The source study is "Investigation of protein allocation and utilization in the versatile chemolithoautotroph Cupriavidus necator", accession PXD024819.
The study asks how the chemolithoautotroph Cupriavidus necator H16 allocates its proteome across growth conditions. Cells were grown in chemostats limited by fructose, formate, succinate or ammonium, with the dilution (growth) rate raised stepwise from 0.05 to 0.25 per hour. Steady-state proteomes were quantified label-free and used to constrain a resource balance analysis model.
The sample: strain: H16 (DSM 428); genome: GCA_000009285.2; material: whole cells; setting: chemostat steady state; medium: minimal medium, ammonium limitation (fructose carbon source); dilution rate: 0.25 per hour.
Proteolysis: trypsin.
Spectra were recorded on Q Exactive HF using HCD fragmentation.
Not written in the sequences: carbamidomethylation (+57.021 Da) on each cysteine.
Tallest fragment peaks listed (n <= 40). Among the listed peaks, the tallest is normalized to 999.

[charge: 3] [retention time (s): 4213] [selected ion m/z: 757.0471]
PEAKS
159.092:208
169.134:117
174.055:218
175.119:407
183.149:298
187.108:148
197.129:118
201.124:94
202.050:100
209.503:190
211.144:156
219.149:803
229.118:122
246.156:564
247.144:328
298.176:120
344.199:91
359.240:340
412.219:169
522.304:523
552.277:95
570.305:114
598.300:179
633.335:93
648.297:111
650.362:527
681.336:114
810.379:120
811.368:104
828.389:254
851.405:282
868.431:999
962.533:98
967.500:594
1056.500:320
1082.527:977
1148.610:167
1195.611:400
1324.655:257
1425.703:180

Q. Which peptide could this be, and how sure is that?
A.
* VFPISNWTELDVW[Dioxidation]QYIAR: 90%

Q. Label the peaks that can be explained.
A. 159.092 = immonium W; 175.119 = y1; 183.149 = internal PI-CO; 201.124 = internal IS; 211.144 = internal PI; 219.149 = a2; 229.118 = internal LD; 246.156 = y2; 247.144 = b2; 298.176 = internal PIS; 344.199 = b3; 359.240 = y3; 412.219 = internal PISN; 522.304 = y4; 598.300 = internal PISNW; 633.335 = y5-NH3; 650.362 = y5; 851.405 = y6-NH3; 868.431 = y6; 967.500 = y7; 1082.527 = y8; 1195.611 = y9; 1324.655 = y10; 1425.703 = y11

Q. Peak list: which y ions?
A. y1, y2, y3, y4, y5, y6, y7, y8, y9, y10 and y11.

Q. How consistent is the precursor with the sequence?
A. The computed m/z is 757.0478; the error is therefore -0.9 ppm.

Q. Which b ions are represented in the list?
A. b2 and b3.

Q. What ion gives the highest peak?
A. That peak, m/z 868.431, is y6: the last 6 residues (WQYIAR), charge 1+.